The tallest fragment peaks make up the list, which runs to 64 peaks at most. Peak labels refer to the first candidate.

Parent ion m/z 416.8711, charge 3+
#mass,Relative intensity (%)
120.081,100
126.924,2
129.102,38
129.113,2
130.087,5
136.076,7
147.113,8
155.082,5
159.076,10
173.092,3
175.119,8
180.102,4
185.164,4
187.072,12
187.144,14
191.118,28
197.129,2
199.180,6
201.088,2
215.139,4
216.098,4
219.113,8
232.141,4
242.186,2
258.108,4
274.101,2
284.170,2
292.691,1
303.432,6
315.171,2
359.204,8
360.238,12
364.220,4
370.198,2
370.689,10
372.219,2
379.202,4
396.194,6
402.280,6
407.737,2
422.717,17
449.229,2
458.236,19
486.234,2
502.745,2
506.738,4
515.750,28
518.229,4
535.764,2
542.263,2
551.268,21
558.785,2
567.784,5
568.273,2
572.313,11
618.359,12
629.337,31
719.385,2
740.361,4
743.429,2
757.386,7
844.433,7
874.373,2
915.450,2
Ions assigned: 120.081 imm F | 629.337 y6 | 191.118 a2 | 515.750 y10(2+) | 551.268 y11(2+) | 458.236 y9(2+) | 422.717 y8(2+) | 360.238 y3 | 187.072 AD internal | 572.313 y5 | 159.076 AS internal | 370.689 y7-17(2+) | 219.113 b2 | 175.119 y1 | 844.433 y8 | 155.082 GP internal | 232.141 y2 | 216.098 SQ internal | 379.202 y7(2+) | 258.108 ADA internal | 370.198 y7-18(2+) | 315.171 y6(2+) | 129.113 imm R | 449.229 y9-18(2+) | 542.263 y11-18(2+)
Matches:
1) FADASQGPDKGR 99%
Modified residues: none | Chemical formula: C52H81N17O19 | Calculated monoisotopic mass: 1247.5895 Da | Bonds covered: 10 of 11 | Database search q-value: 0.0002 | Protein: Vinculin (Vinc, A0A2B4SY67) | Protein positions: 307-318 | Precursor neutral mass: 1247.591 Da

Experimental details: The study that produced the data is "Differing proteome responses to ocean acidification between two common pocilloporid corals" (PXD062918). The sample originates from Stylophora pistillata. Sample details: material: whole body tissue; treatment: seawater pCO2 ~940 ppm; time: 62 days; medium: seawater at 28 C; method: Q Exactive HF, label-free. The digest was prepared with trypsin. Dissociation method: HCD.